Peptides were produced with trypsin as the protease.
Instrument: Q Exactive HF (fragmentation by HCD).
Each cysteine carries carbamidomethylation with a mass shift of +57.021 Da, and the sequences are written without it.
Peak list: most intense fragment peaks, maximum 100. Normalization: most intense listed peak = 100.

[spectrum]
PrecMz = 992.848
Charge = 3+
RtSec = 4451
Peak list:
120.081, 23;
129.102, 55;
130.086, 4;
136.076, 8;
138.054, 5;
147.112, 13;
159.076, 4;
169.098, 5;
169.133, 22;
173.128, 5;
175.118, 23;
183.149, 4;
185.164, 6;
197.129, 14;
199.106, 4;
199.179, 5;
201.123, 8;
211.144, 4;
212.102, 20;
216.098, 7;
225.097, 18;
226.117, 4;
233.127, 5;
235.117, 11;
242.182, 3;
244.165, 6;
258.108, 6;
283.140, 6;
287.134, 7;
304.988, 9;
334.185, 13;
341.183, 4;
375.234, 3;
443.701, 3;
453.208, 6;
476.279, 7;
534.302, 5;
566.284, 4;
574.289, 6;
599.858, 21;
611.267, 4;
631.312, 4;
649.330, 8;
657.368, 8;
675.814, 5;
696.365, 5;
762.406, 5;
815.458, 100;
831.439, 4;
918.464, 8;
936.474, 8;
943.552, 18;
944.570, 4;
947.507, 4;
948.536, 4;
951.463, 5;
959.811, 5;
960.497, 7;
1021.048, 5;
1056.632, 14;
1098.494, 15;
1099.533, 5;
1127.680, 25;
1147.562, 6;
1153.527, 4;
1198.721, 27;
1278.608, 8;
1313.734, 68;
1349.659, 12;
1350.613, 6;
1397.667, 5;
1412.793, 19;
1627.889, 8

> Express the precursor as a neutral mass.
First m/z − 1.00728, then × 3: 2975.522 Da.

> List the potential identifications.
VPHSLDLSSPNMANTVN[Deamidated]AALKPLETLSR - 99%

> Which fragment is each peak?
mz,ion
175.12,y1
375.23,y3
476.28,y4
815.46,y7
943.55,y8
1056.63,y9
1127.68,y10
1198.72,y11
599.86,y11++
1313.73,y12
657.37,y12++
1412.79,y13
1627.89,y15
1021.05,y19++
197.13,b2
334.19,b3
534.30,b5
649.33,b6
762.41,b7
936.47,b9
1147.56,b11
574.29,b11++
1278.61,b12
1349.66,b13
631.31,b6-H2O
831.44,b8-H2O
918.46,b9-H2O
169.13,a2
173.13,internal-SL-CO
183.15,internal-PL-CO
201.12,internal-SL
211.14,internal-PL
212.10,internal-PN
216.10,internal-NT
225.10,internal-HS
235.12,internal-PH
258.11,internal-N[Deamidated]AA
287.13,internal-ANT
453.21,internal-HSLD

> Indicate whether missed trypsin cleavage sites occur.
Count: 0.

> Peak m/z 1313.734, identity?
m/z 1313.734 is labelled y12, which refers to the last 12 residues (NAALKPLETLSR), charge 1+.

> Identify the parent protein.
E3 ubiquitin-protein ligase HUWE1 (Huwe1, Q7TMY8), residues 2228 to 2255.